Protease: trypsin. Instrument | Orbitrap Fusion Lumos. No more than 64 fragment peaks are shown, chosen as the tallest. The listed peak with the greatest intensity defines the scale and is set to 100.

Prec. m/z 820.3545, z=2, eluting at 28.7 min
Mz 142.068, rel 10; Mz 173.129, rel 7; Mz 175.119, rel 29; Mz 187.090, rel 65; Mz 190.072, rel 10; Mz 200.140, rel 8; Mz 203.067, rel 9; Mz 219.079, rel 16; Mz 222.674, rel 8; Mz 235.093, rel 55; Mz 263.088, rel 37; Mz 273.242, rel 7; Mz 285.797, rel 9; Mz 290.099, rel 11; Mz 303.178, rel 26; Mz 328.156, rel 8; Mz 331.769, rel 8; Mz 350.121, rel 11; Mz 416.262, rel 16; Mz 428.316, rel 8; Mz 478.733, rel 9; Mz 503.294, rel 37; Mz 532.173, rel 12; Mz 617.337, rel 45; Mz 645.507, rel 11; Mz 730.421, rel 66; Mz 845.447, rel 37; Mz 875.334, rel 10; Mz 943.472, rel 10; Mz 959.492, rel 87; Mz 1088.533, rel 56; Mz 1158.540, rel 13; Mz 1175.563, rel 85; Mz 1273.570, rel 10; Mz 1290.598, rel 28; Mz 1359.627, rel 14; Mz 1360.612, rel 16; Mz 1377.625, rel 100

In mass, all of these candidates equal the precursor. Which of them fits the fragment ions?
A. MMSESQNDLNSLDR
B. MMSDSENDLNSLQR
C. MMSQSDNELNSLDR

Chosen: B (MMSDSENDLNSLQR).

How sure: 99%
Ion assignments: 175.119 (y1), 203.067 (int. SD), 219.079 (int. MS), 235.093 (a2), 263.088 (b2), 290.099 (int. SDS), 303.178 (y2), 350.121 (b3), 416.262 (y3), 503.294 (y4), 617.337 (y5), 730.421 (y6), 845.447 (y7), 959.492 (y8), 1088.533 (y9), 1158.540 (y10-NH3), 1175.563 (y10), 1273.570 (y11-NH3), 1290.598 (y11), 1359.627 (y12-H2O), 1377.625 (y12)